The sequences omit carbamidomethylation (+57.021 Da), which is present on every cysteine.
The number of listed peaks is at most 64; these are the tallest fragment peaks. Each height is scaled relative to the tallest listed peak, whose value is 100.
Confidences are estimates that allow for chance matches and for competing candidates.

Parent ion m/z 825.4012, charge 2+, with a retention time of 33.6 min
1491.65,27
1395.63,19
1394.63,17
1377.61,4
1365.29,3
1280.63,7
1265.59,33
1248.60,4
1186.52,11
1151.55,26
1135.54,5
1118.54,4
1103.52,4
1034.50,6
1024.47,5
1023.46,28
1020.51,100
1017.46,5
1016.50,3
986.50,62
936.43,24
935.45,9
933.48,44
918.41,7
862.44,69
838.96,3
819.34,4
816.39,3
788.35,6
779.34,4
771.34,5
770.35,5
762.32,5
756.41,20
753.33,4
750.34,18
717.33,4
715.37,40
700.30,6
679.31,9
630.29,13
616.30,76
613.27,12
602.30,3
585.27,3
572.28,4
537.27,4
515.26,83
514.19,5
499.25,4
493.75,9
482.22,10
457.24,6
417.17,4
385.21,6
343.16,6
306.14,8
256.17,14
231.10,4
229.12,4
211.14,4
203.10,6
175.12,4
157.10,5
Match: GVVENMSAFVTPGGER
Match probability: 99%
Cleavages seen: 11 of 15
Protein's organism: Ferrimicrobium acidiphilum
Residues whose order the peaks leave open: G1-V2, P12-E15
Identified fragments:
ion	m/z
b2	157.10
y1	175.12
internal-VE	229.12
b3	256.17
internal-SAF	306.14
internal-VEN	343.16
b4	385.21
b5-NH3	482.22
b5	499.25
y5	515.26
b6-NH3	613.27
y6	616.30
b6	630.29
b7-NH3	700.30
y7	715.37
b7	717.33
b8-H2O	770.35
b8	788.35
precursor-H2O^2+	816.39
y8	862.44
b9-NH3	918.41
y9	933.48
y10	1020.51
b10	1034.50
b11	1135.54
y11	1151.55
y12	1265.59
y13-NH3	1377.61
y13	1394.63
y13 iso1	1395.63

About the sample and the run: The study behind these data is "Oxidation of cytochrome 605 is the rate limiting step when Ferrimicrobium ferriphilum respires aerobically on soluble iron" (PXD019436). The sample was sourced from Ferrimicrobium acidiphilum DSM 19497. Enzyme: trypsin. The peptide ions were fragmented by HCD; the mass spectrometer was Orbitrap Fusion.